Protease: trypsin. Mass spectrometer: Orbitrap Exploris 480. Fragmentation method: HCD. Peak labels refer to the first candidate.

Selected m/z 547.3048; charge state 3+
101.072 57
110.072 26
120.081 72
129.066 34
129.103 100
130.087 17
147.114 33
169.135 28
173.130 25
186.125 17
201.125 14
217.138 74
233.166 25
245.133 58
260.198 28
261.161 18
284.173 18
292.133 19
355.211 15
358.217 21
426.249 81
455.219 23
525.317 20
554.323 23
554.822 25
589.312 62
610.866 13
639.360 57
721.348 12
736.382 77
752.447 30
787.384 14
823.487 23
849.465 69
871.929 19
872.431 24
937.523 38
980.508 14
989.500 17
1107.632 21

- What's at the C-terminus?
  Lysine (K).

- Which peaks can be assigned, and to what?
  y1	147.114
y2	284.173
y3	355.211
y5	525.317
y6	639.360
y7	752.447
y8	823.487
y9	937.523
y11	1107.632
y11 2+	554.323
y12 2+	610.866
b2	129.066
y1-H2O	129.103
y1-NH3	130.087
a2	101.072
SGF internal	292.133
Imm-H	110.072
Imm-F	120.081
y11 2+ M+1	554.822

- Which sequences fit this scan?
    GASGFLGLNAINGLAHK - confident, 99%
Probably co-isolated: IMLFYPPGR (2+, m/z 547.30): b2 245.133, b3 358.217, y4 426.249, y5 589.312, y6 736.382, y7 849.465, y8 980.508